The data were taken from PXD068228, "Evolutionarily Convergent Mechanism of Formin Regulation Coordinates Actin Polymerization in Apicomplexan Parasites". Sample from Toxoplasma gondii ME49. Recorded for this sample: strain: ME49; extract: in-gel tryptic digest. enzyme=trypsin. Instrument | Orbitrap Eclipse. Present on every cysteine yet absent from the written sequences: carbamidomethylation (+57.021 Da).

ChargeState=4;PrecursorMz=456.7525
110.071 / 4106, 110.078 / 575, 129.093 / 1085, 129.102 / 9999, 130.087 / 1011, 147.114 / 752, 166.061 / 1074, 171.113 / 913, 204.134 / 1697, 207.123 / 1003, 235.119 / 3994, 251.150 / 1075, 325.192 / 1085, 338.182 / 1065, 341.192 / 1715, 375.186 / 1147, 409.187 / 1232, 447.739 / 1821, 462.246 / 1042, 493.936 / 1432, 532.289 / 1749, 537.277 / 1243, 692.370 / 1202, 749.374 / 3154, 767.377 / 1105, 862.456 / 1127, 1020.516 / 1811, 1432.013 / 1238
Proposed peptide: TKPHLNIGTIGHVDHGK
Est. probability: 0.90
Runners-up: none
Monoisotopic mass: 1822.9802 Da
Cleavages seen: 7 of 16
Species: Toxoplasma gondii
Stretches of unproven order: T1-K2, P3-I7, G8-T9, G11-D14
What each peak is: [(147.114, "y1"), (204.134, "y2"), (341.192, "y3"), (749.374, "y7"), (375.186, "y7(2+)"), (862.456, "y8"), (1020.516, "y10"), (532.289, "y15(3+)"), (129.102, "y1-H2O"), (130.087, "y1-NH3"), (537.277, "y5-H2O"), (462.246, "int. PHLN"), (110.071, "imm H")]